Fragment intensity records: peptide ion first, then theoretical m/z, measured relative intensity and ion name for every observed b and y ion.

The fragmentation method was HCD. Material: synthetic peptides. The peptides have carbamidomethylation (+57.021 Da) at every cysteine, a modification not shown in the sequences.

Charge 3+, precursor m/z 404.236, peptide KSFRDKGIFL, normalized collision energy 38
132.102;999 "y1",
279.170;301 "y2",
317.669;41 "b5(2+)",
410.227;191 "b7(2+)",
519.304;140 "b4",
634.331;555 "b5",
762.426;125 "b6",
819.447;319 "b7"

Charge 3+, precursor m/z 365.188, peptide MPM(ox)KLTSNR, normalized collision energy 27
175.119;99 "y1",
289.162;40 "y2",
359.714;99 "y6(2+)",
376.194;202 "y3",
433.232;225 "y7(2+)",
477.242;444 "y4",
481.758;999 "y8(2+)",
590.326;373 "y5",
718.421;446 "y6",
865.456;51 "y7"

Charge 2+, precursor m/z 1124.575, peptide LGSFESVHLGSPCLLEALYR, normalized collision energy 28
171.113;30 "b2",
175.119;111 "y1",
338.182;69 "y2",
451.266;40 "y3",
522.303;136 "y4",
621.288;29 "b6",
651.346;71 "y5",
720.356;64 "b7",
764.430;39 "y6",
764.901;288 "y13(2+)",
814.435;61 "y14(2+)",
857.415;400 "b8",
857.951;185 "y15(2+)",
877.514;33 "y7",
922.472;47 "y16(2+)",
970.499;589 "b9",
996.006;39 "y17(2+)",
1027.521;132 "b10",
1039.522;100 "y18(2+)",
1068.033;73 "y19(2+)",
1114.553;231 "b11",
1134.598;438 "y9",
1221.630;205 "y10",
1278.651;999 "y11",
1391.735;419 "y12",
1528.794;543 "y13",
1627.862;52 "y14",
1714.895;35 "y15",
1726.847;62 "b16"